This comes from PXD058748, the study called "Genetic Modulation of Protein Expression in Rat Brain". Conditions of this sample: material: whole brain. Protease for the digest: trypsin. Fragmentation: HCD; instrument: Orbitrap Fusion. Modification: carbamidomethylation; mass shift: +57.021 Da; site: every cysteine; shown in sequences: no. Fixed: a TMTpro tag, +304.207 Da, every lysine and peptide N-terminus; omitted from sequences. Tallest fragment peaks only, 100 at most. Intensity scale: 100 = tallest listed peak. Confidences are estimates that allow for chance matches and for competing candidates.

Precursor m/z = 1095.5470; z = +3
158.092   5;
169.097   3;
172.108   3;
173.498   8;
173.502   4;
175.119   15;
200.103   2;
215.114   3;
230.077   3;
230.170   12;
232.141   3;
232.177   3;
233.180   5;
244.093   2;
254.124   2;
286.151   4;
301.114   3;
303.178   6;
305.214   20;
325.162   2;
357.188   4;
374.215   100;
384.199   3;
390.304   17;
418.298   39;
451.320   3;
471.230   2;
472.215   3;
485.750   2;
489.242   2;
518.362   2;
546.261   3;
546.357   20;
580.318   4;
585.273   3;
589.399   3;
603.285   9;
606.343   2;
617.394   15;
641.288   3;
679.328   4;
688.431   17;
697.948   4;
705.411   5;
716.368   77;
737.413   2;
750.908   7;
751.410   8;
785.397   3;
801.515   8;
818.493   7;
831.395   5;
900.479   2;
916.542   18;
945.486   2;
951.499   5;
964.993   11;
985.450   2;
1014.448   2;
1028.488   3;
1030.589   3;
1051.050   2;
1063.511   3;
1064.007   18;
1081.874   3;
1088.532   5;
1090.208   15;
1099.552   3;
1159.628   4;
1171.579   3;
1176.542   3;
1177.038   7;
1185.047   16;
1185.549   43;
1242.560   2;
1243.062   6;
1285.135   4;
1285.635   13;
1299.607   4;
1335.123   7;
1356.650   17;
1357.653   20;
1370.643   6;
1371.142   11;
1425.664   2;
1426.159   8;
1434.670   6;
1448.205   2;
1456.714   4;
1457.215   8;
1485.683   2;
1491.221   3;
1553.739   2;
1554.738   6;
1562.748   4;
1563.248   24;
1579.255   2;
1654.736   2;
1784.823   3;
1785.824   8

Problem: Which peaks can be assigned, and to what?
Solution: 175.119 is y1+ +R; 232.141 is y2+ +G; 303.178 is y3+ +A; 374.215 is y4+ +A; 489.242 is y5+ +D; 546.261 is y6+ +G; 603.285 is y7+ +G; 716.368 is y8+ +L; 831.395 is y9+ +D; 1088.532 is y12+ +GSL; 1356.650 is y15+ +PGN; 1485.683 is y16+ +E; 1784.823 is y19+ +PAM; 1063.511 is y23++; 1185.047 is y25++ +NE; 1242.560 is y26++ +D; 418.298 is b1+ +L; 546.357 is b2+ +Q; 617.394 is b3+ +A; 688.431 is b4+ +A; 801.515 is b5+ +L; 916.542 is b6+ +D; 1030.589 is b7+ +N; 1159.628 is b8+ +E; 750.908 is b12++; 900.479 is b15++ +PAM; 964.993 is b16++ +E; 1285.135 is b23++; 158.092 is y1-NH3+; 215.114 is y2-NH3+; 286.151 is y3-NH3+; 357.188 is y4-NH3+; 471.230 is y5-H2O+; 472.215 is y5-NH3+; 585.273 is y7-H2O+; 1185.549 is y13-NH3+; 1176.542 is y25-NH3++; 1425.664 is y30-NH3++; 390.304 is a1+; 518.362 is a2+; 589.399 is a3+; 169.097 is internal PA; 172.108 is internal QA-CO; 200.103 is internal QA; 230.077 is internal DN; 244.093 is internal NE; 301.114 is internal GGDA; 305.214 is intact tag; 751.410 is b12++ isotope; 1177.038 is y25-NH3++ isotope; 1243.062 is y26++ isotope; 1357.653 is y15+ isotope

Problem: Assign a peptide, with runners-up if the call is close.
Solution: LQAALDNEAGGRPAMEPGNGSLDLGGDAAGR
Estimated probability: 0.99